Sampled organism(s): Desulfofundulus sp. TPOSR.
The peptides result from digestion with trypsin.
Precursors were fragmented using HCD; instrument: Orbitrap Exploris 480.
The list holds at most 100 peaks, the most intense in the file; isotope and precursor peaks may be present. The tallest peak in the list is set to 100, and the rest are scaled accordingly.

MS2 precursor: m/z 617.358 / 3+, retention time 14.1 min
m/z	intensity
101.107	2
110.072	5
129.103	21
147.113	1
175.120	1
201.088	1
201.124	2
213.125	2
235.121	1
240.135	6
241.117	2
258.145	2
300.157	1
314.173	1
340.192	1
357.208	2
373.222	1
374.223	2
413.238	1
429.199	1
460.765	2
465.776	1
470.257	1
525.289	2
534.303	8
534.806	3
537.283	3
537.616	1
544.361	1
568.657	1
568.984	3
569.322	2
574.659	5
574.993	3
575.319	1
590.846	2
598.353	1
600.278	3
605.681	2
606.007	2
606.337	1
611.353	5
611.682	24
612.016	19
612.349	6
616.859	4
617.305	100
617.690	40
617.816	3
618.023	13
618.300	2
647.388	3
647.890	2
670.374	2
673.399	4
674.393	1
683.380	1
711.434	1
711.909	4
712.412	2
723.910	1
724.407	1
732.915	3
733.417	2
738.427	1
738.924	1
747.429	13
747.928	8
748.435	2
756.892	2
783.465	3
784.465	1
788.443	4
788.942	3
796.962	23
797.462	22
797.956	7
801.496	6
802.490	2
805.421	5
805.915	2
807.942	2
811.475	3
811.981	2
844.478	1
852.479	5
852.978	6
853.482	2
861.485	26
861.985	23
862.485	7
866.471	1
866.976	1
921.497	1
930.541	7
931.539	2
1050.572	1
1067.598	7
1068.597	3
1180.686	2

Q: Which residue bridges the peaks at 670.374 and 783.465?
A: Peak-to-peak difference 113.091; matches leucine or isoleucine (L/I), residue mass 113.084.

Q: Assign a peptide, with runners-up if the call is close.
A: KEVAELLHEKERLQK
Confidence: confident

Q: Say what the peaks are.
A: a1 = 101.107; H immonium = 110.072; y1-18 = 129.103; y1 = 147.113; internal AE = 201.088; b2-18 = 240.135; b2-17 = 241.117; b2 = 258.145; internal EVA = 300.157; internal AEL = 314.173; b3-17 = 340.192; internal VAEL = 413.238; internal EVAE = 429.199; b8^2 = 460.765; y7^2 = 465.776; b9^2 = 525.289; y8^2 = 534.303; y8^2 iso1 = 534.806; y4 = 544.361; y14^3 = 574.659; y14^3 iso1 = 574.993; y9^2 = 590.846; prec-18^3 = 611.353; prec-17^3 = 611.682; prec-17^3 iso1 = 612.016; prec-17^3 iso2 = 612.349; y10^2 = 647.388; y10^2 iso1 = 647.890; b6 = 670.374; y5 = 673.399; y11^2 = 711.909; y11^2 iso1 = 712.412; y12-18^2 = 738.427; y12-18^2 iso1 = 738.924; y12^2 = 747.429; y12^2 iso1 = 747.928; y12^2 iso2 = 748.435; b7 = 783.465; b7 iso1 = 784.465; b13^2 = 788.443; b13^2 iso1 = 788.942; y13^2 = 796.962; y13^2 iso1 = 797.462; y13^2 iso2 = 797.956; y6 = 801.496; b14^2 = 852.479; y14-17^2 = 852.978; y14-17^2 iso1 = 853.482; y14^2 = 861.485; y14^2 iso1 = 861.985; y14^2 iso2 = 862.485; y7 = 930.541; y7 iso1 = 931.539; y8-17 = 1050.572; y8 = 1067.598; y8 iso1 = 1068.597; y9 = 1180.686